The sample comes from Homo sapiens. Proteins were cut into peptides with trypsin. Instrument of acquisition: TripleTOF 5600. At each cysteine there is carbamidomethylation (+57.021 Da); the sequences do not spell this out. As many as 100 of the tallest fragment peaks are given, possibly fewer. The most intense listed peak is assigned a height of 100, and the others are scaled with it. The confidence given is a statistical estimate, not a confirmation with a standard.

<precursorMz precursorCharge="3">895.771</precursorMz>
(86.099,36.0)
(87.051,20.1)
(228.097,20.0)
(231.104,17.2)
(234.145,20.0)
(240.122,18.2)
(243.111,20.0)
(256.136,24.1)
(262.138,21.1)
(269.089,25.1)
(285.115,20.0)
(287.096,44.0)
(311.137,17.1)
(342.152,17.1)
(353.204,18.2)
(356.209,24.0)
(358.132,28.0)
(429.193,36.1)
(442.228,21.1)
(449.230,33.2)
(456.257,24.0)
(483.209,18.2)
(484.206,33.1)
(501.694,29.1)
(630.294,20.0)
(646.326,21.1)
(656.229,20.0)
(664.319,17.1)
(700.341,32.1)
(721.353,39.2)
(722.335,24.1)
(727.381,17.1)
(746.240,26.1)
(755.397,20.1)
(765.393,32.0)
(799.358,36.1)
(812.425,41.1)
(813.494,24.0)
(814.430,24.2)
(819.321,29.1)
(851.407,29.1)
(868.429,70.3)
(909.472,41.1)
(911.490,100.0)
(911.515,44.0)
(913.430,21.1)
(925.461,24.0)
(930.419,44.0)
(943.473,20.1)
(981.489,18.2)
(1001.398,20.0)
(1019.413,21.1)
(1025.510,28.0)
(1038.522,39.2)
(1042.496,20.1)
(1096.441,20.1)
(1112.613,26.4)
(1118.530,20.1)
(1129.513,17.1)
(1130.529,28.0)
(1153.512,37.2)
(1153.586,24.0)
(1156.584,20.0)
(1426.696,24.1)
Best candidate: QAAETFPANIQVVYDGLFGTNTNSK 0.90
Modified residues: none | Molecular formula: C119H181N31O40 | Calculated monoisotopic mass: 2684.3082 Da | Matched intensity: 28% | Backbone bonds with an ion: 8 of 24 | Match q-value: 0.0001 | Species: Homo sapiens | Precursor neutral mass: 2684.291 Da
Identified fragments:
- 86.099: immonium L/I
- 234.145: y2
- 449.230: y4
- 483.209: b5-H2O
- 484.206: b5-NH3
- 630.294: b6-H2O
- 646.326: y6-H2O
- 664.319: y6
- 721.353: y7
- 799.358: b8-NH3
- 868.429: y8
- 930.419: b9
- 981.489: y9
- 1025.510: b10-H2O
- 1038.522: y10
- 1153.586: b11-H2O